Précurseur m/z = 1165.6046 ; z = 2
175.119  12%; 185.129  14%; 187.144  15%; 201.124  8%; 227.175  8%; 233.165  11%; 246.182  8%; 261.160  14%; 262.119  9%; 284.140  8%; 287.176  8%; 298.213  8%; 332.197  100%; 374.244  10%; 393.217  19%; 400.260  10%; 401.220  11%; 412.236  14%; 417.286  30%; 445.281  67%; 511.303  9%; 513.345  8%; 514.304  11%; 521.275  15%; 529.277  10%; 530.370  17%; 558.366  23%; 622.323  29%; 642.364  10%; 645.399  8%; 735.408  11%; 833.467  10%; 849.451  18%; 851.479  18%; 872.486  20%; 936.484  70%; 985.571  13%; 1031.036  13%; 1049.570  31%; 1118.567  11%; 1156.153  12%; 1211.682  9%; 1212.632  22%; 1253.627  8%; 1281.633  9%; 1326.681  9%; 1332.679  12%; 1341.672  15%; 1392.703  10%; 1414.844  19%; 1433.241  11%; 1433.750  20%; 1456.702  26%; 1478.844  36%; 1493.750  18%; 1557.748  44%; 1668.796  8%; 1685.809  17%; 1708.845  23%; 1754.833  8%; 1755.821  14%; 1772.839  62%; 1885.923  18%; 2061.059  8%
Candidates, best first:
- LAFLLSQTDEYISNLTQM[+15.9949]VK [0.99]
Precursor mass error: +3.0 ppm
Intensity explained: 72%
Bonds covered: 17 of 19
From protein: ATP-dependent helicase brm (brm, P25439)
Residues: 591-610
Species: Drosophila melanogaster
Neutral mass: 2329.195 Da
Order not shown by the fragments: L1-A2, V19-K20
Peak labels:
175.119  12% = unassigned; 185.129  14% = b2; 187.144  15% = unassigned; 201.124  8% = int(LS); 227.175  8% = int(LL); 233.165  11% = int(FL-28); 246.182  8% = y2; 261.160  14% = int(FL); 262.119  9% = unassigned; 284.140  8% = unassigned; 287.176  8% = unassigned; 298.213  8% = unassigned; 332.197  100% = b3; 374.244  10% = int(FLL); 393.217  19% = y3; 400.260  10% = unassigned; 401.220  11% = unassigned; 412.236  14% = unassigned; 417.286  30% = a4; 445.281  67% = b4; 511.303  9% = unassigned; 513.345  8% = unassigned; 514.304  11% = unassigned; 521.275  15% = y4; 529.277  10% = unassigned; 530.370  17% = a5; 558.366  23% = b5; 622.323  29% = y5; 642.364  10% = unassigned; 645.399  8% = b6; 735.408  11% = y6; 833.467  10% = unassigned; 849.451  18% = y7; 851.479  18% = unassigned; 872.486  20% = y8-64; 936.484  70% = y8; 985.571  13% = y9-64; 1031.036  13% = unassigned; 1049.570  31% = y9; 1118.567  11% = b10; 1156.153  12% = unassigned; 1211.682  9% = unassigned; 1212.632  22% = y10; 1253.627  8% = unassigned; 1281.633  9% = b11; 1326.681  9% = unassigned; 1332.679  12% = unassigned; 1341.672  15% = y11; 1392.703  10% = y12-64; 1414.844  19% = unassigned; 1433.241  11% = unassigned; 1433.750  20% = unassigned; 1456.702  26% = y12; 1478.844  36% = unassigned; 1493.750  18% = y13-64; 1557.748  44% = y13; 1668.796  8% = unassigned; 1685.809  17% = y14; 1708.845  23% = y15-64; 1754.833  8% = y15-18; 1755.821  14% = y15-17; 1772.839  62% = y15; 1885.923  18% = y16; 2061.059  8% = unassigned

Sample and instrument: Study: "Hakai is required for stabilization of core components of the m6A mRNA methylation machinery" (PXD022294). Sample origin: Drosophila melanogaster. Recorded for this sample: strain: S2R+; material: cells; genotype: control knockdown (lacZ dsRNA). Proteins were digested with trypsin. Instrument: Q Exactive Plus; fragmentation: HCD.